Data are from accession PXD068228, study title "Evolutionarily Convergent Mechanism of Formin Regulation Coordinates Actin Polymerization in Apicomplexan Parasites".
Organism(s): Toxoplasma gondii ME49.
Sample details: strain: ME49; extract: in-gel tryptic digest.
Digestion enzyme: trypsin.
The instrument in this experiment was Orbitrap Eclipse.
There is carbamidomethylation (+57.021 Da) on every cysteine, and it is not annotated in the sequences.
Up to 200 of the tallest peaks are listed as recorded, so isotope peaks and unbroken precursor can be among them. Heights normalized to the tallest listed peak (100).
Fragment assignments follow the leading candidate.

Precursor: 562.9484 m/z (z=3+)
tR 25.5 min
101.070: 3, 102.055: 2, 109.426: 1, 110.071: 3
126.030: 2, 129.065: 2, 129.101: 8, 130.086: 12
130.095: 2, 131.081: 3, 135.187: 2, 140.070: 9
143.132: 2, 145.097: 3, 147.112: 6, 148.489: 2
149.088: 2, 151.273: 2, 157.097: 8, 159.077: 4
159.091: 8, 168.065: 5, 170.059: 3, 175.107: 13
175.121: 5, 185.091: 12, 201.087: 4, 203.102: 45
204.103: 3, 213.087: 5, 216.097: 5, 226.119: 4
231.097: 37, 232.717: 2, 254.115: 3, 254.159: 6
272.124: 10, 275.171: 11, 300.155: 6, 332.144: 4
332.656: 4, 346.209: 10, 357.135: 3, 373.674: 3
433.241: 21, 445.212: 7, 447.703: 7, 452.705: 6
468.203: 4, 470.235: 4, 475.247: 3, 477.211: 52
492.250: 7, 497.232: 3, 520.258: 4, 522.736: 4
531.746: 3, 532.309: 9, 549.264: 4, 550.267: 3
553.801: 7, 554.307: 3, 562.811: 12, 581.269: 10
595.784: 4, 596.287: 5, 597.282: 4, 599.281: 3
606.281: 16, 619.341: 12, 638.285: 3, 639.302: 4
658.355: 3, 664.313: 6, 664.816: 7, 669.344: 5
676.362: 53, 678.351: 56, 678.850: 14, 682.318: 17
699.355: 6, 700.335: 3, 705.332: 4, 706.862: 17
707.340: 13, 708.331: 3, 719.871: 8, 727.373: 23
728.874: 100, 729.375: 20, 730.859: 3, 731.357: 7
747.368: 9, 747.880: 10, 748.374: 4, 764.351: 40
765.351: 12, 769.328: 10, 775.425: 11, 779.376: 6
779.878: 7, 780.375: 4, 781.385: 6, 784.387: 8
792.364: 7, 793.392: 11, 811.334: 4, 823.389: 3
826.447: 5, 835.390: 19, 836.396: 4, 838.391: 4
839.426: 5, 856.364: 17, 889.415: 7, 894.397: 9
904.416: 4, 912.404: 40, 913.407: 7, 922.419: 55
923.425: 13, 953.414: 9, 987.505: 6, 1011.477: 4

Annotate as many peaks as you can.
147.11: y1
275.17: y3
346.21: y4
433.24: y5
532.31: y6
619.34: y7
676.36: y8
775.43: y9
987.51: y11
678.35: y14++
728.87: y15++
793.39: y16++
231.10: b2
332.14: b3
700.34: b6
912.40: b8
1011.48: b9
129.10: y1-H2O
130.09: y1-NH3
658.36: y8-H2O
669.34: y14-H2O++
719.87: y15-H2O++
784.39: y16-H2O++
213.09: b2-H2O
682.32: b6-H2O
779.38: b7-H2O
894.40: b8-H2O
447.70: b8-H2O++
497.23: b9-H2O++
203.10: a2
101.07: AG-CO internal
129.07: AG internal
131.08: SA-CO internal
157.10: VG internal
159.08: SA internal
216.10: SAG internal
254.16: PR internal
272.12: DVG internal
470.24: TPRD internal
581.27: PRDPD internal
102.06: E immonium
204.10: a2 M+1
678.85: y14++ M+1
729.38: y15++ M+1
780.38: b7-H2O M+1
913.41: b8 M+1

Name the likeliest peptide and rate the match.
TETPRDPDVGSVSAGAK
Match confidence: 99%
Alternatives: none

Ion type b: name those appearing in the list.
b2, b3, b6, b8 and b9.

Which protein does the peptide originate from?
N-acyl-phosphatidylethanolamine-hydrolyzing phospholipase D family protein (TGME49_320490, A0A125YX08), residues 853 to 869.

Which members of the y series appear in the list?
y1, y3, y4, y5, y6, y7, y8, y9, y11, y14, y15 and y16.